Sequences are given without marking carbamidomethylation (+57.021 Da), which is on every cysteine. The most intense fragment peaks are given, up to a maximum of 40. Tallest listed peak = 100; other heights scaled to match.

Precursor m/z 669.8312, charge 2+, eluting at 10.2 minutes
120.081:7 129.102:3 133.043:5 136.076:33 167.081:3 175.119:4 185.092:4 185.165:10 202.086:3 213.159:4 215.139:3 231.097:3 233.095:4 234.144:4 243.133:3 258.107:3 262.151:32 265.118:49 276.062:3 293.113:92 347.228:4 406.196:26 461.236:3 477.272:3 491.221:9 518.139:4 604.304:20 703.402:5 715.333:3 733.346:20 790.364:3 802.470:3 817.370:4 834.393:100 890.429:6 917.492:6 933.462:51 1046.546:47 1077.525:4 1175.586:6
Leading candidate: YELVTELNDSR
Confidence: near certain
Runners-up: -
Mods: none | Formula: C57H91N15O22 | Calculated monoisotopic mass: 1337.6463 Da | Mass error: +1.1 ppm | Explained intensity: 86% | Bond coverage: 9 of 10
Marked peaks: [(136.076, "imm Y"), (175.119, "y1"), (185.165, "internal LV-CO"), (213.159, "internal LV"), (215.139, "internal EL-CO"), (231.097, "internal TE"), (243.133, "internal EL"), (262.151, "y2"), (265.118, "a2"), (293.113, "b2"), (406.196, "b3"), (491.221, "y4"), (604.304, "y5"), (715.333, "y6-H2O"), (733.346, "y6"), (817.370, "y7-NH3"), (834.393, "y7"), (933.462, "y8"), (1046.546, "y9"), (1175.586, "y10")]

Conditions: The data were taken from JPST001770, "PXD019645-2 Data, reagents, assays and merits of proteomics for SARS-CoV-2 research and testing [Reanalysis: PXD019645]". Digest: trypsin. Spectrometer: Orbitrap Fusion Lumos.